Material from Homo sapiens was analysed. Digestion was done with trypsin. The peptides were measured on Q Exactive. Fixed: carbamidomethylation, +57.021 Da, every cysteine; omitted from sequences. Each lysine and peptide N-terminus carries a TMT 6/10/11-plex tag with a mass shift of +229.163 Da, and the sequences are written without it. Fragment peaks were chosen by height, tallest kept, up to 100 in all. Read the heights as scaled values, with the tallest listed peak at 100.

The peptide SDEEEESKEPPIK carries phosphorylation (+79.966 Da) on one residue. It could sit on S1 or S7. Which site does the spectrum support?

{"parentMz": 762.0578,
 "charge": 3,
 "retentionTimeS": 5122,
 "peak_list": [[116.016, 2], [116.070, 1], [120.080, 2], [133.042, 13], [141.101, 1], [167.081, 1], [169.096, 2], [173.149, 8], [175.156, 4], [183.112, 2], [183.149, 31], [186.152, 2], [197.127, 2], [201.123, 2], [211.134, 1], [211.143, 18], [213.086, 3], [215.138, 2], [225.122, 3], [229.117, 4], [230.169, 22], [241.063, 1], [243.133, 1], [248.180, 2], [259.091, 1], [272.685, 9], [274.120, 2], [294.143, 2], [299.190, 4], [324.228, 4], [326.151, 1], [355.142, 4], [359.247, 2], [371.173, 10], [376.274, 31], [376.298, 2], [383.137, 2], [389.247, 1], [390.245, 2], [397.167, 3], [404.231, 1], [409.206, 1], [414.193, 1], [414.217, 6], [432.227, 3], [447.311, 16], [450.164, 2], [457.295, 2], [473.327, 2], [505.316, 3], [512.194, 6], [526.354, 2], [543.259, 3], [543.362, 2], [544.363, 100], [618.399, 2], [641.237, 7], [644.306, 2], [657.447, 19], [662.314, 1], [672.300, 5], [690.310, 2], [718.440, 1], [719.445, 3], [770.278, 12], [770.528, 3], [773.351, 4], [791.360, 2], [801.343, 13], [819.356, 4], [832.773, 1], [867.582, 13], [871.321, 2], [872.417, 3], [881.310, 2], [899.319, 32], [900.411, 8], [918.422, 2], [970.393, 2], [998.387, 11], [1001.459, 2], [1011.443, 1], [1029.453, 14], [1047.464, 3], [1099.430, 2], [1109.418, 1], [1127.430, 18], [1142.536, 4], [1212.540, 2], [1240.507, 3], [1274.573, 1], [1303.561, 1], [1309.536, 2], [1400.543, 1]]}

The location is S1: S(ph)DEEEESKEPPIK. Ion evidence (b3 at 641.237, b4 at 770.278 and b5 at 899.319) fits S1, not S7.

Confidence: 99%
What each peak is:
230.169: intact tag
359.247: y1-17
376.274: y1
397.167: b1
414.217: b2-98
512.194: b2
543.259: b3-98
641.237: b3
672.300: b4-98
770.278: b4
801.343: b9^2
871.321: a5
881.310: b5-18
899.319: b5